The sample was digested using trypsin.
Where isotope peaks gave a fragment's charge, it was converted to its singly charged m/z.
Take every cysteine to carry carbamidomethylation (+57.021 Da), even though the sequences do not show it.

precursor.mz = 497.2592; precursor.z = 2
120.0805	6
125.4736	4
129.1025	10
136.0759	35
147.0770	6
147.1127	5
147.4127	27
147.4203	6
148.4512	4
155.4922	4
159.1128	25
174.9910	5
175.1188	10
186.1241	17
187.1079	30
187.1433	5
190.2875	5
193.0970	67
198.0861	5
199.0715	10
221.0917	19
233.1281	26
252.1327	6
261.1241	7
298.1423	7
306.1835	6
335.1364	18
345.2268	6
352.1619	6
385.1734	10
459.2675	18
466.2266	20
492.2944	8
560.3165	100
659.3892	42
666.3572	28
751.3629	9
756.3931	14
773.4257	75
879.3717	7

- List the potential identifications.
  GYNVTNVAR, probability 99%

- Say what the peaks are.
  {"175.1188": "y1", "345.2268": "y3", "459.2675": "y4", "560.3165": "y5", "659.3892": "y6", "773.4257": "y7", "221.0917": "b2", "335.1364": "b3", "756.3931": "y7-17", "193.0970": "a2", "136.0759": "immonium Y"}

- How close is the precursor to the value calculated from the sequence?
  The calculated value is m/z 497.2592, and the resulting error is -0.1 ppm.

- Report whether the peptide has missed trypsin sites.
  None.

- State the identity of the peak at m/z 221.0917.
  The identity of the m/z 221.0917 peak is b2: the first 2 residues (GY), charge 1+.